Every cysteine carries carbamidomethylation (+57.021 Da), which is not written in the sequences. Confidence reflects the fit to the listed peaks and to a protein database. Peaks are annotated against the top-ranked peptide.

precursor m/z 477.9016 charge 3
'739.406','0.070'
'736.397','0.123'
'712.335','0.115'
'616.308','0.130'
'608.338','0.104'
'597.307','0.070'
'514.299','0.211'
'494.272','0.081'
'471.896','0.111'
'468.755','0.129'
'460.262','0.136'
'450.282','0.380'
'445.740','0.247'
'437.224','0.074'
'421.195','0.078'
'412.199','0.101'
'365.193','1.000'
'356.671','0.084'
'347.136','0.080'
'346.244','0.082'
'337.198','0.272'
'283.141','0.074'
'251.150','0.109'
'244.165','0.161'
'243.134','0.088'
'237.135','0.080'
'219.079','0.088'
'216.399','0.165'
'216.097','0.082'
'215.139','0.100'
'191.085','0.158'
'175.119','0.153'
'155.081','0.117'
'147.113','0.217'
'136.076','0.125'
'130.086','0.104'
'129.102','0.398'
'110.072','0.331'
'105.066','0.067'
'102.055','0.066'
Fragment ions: y1 +R at 175.119 | y4 +PLE at 514.299 | y8²⁺ at 494.272 | y10²⁺ +DE at 616.308 | a1 at 102.055 | prec-H2O³⁺ at 471.896
Candidate sequences: {"EADEGCKKPLER": 0.90}
Calculated mass: 1430.6824 Da
Bonds covered: 4 of 11
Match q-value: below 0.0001
Protein: Regulation of nuclear pre-mRNA domain-containing protein 1B (Rprd1b, Q9CSU0)
Residues: 95-106
Taxon: Mus musculus

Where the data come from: Taxon: Mus musculus. Recorded for this sample: strain: C57BL/6; material: jejunum enterocytes. The protease here was trypsin. Dissociation method: HCD.